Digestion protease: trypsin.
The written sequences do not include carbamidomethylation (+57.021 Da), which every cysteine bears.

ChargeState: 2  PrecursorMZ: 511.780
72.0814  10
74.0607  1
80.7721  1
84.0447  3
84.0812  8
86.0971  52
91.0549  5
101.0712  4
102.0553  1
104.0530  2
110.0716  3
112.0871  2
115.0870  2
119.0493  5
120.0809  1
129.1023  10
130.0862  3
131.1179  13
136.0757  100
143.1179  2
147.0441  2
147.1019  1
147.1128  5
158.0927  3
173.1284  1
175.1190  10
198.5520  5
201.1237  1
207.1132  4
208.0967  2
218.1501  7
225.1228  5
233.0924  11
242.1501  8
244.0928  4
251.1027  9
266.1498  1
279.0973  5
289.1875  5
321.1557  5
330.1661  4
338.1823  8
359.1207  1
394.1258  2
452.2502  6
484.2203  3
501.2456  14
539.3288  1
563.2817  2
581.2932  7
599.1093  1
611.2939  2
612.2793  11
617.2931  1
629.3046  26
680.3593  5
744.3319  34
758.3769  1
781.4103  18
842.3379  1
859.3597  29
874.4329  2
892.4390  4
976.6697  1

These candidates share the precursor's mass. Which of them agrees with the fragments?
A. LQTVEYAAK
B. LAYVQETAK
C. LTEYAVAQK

A, that is, LQTVEYAAK. Matched b and y ions stand at 8 for A, 3 for B and 1 for C.

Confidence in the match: almost certain
Peak labels:
147.1128,y1
218.1501,y2
289.1875,y3
452.2502,y4
581.2932,y5
680.3593,y6
781.4103,y7
242.1501,b2
129.1023,y1-H2O
130.0862,y1-NH3
201.1237,y2-NH3
563.2817,y5-H2O
892.4390,y8-NH3
225.1228,b2-NH3
330.1661,int. TVE
72.0814,Imm-V
74.0607,Imm-T
84.0447,Imm-E-H2O
84.0812,Imm-K-NH3
86.0971,Imm-L/I
101.0712,Imm-Q
102.0553,Imm-E
136.0757,Imm-Y
Apparently also in the isolation window: YDDQYYR (2+, m/z 511.71): y1 175.1190, b2 279.0973, y2 338.1823, b3 394.1258, y3 501.2456, y4 629.3046, y5 744.3319, y6 859.3597